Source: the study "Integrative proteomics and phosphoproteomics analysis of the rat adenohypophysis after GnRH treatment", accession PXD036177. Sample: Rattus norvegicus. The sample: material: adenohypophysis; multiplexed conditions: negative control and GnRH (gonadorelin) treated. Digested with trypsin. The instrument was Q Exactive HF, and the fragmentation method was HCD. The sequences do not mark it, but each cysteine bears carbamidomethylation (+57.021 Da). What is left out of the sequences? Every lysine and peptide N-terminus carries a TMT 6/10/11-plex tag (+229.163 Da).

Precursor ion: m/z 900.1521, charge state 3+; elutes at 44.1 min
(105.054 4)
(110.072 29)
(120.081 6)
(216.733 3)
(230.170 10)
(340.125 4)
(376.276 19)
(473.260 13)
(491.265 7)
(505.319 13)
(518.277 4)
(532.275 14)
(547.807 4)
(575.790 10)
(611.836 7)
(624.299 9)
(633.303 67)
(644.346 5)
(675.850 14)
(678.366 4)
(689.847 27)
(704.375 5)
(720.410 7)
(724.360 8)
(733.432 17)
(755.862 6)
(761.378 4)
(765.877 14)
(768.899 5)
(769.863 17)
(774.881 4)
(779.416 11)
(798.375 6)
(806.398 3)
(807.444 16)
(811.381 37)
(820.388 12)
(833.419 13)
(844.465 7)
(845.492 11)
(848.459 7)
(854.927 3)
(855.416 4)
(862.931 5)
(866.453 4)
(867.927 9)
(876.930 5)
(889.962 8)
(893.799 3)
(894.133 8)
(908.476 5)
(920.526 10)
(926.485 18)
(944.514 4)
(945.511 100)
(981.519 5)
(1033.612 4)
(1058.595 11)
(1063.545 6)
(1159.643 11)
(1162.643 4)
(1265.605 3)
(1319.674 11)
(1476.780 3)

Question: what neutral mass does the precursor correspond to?
With 1.00728 as the proton mass, (m/z − 1.00728) × 3 = 2697.434 Da.

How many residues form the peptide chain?
The peptide has 20 residues.

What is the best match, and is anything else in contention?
{"EGLDISHLQGQEELLSSQEK": "firm"}

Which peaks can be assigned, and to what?
mz,ion
110.072,immonium H
230.170,cleaved tag
376.276,y1
491.265,b7(2+)
505.319,y2
547.807,b8(2+)
611.836,b9(2+)
644.346,b4
704.375,b11(2+)
720.410,y4
768.899,b12(2+)
807.444,y5
833.419,b13(2+)
844.465,b6
889.962,b14(2+)
920.526,y6
981.519,b7
1033.612,y7
1162.643,y8
1476.780,y11

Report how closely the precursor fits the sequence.
We calculate m/z 900.1482, so the error is +4.4 ppm.

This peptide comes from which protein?
Solute carrier family 12 member 2 (Slc12a2, E9PTX9), residues 915 to 934; number of other genes with the same peptide: 2.

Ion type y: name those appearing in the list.
y1, y2, y4, y5, y6, y7, y8 and y11.